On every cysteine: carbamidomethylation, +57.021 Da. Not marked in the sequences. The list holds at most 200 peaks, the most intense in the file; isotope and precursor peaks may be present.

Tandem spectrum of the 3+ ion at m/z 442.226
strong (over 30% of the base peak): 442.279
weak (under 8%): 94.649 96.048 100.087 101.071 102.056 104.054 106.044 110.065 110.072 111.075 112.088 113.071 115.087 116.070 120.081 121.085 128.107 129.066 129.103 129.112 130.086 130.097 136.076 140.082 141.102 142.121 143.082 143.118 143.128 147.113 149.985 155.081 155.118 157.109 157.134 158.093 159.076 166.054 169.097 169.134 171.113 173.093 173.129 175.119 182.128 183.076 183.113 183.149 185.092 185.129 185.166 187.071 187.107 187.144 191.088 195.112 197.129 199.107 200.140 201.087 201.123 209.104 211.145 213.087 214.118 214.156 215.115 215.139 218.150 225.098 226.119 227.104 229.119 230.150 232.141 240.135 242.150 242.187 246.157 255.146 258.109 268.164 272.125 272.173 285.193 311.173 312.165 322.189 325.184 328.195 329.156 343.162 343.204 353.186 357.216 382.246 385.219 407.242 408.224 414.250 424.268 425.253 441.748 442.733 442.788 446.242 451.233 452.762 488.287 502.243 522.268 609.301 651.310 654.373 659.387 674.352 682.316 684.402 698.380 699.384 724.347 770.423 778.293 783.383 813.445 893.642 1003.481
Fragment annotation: 175.12 y1 | 451.23 y3 | 226.12 y3^2+ | 522.27 y4 | 651.31 y5 | 1003.48 y9 | 502.24 y9^2+ | 185.13 b2 | 322.19 b3 | 157.11 y1-H2O | 158.09 y1-NH3 | 157.13 a2 | 272.13 int(AEA) | 102.06 E immonium | 110.07 H immonium | 112.09 R-NH3 immonium | 120.08 F immonium | 129.11 R immonium | 111.08 H immonium isotope | 121.09 F immonium isotope
Sequences that fit:
  IAHPPSAEAFER 0.99
Mods: none
Chemical formula: C59H89N17O18
Source protein: Arginine decarboxylase (speA, A0ABY3ZH06)
Position in protein: 144-155
Species: Streptomyces rimosus
Measured neutral mass: 1323.656 Da

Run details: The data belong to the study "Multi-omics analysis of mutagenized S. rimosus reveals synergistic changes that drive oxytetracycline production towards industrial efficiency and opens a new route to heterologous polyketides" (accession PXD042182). The sample originates from Streptomyces rimosus subsp. rimosus. The sample: material: cells. The peptides come from proteins digested with trypsin. Instrument = Q Exactive HF. Note that fragments of known charge are reported as if singly charged.